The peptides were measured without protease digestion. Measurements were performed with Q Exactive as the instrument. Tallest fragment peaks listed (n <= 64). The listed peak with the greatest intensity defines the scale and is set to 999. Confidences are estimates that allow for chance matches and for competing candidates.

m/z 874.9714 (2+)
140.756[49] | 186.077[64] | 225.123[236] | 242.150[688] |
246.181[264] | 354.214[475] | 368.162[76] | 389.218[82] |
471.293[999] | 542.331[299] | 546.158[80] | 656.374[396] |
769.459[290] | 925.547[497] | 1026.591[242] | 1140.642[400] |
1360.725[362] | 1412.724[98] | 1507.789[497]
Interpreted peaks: b2-NH3 at 225.12 | b2 at 242.15 | y2 at 246.18 | int. PQK at 354.21 | int. FGY at 368.16 | b3 at 389.22 | y4 at 471.29 | y5 at 542.33 | y6 at 656.37 | y7 at 769.46 | y9 at 925.55 | y10 at 1026.59 | y11 at 1140.64 | y13 at 1360.73 | y14 at 1507.79
Match: LQFGYNTGVINAPQKV, probability 99%
Modified residues: none; Formula: C80H125N21O23; Calculated monoisotopic mass: 1747.9257 Da; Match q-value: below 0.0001; Neutral mass: 1747.928 Da